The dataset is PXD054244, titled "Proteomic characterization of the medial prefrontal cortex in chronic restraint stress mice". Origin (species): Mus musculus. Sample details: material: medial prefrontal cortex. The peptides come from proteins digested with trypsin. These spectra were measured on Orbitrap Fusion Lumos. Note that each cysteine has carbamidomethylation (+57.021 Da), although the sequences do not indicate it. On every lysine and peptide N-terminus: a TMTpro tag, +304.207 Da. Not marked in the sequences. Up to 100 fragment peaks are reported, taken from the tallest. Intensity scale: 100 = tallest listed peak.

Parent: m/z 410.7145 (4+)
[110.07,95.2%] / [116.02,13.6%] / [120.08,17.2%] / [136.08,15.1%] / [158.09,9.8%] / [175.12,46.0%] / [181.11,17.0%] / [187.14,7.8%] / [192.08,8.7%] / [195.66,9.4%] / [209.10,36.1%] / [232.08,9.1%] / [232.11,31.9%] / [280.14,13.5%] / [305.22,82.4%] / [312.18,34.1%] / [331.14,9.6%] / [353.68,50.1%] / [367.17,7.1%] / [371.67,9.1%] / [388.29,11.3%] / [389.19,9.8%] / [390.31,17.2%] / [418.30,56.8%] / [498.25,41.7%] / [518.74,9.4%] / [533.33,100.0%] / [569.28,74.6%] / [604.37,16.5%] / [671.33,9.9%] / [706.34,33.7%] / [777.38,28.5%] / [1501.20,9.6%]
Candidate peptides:
* LDACVAHAGEHR: 99%
Intensity explained: 82%; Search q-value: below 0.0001; Protein: Semaphorin-4F (Sema4f, Q9Z123); Location: 542-553; Taxon: Mus musculus; Order not fixed by the main ion series: C4-V5, G9-E10
Ion assignments: y1 (175.12); y2 (312.18); y4 (498.25); y5 (569.28); y6 (706.34); y6++ (353.68); y7 (777.38); y7++ (389.19); y9++ (518.74); b1 (418.30); b2 (533.33); b3 (604.37); y1-NH3 (158.09); a1 (390.31); internal-AH-CO (181.11); internal-AH (209.10); internal-AHA (280.14); imm. H (110.07); intact tag (305.22)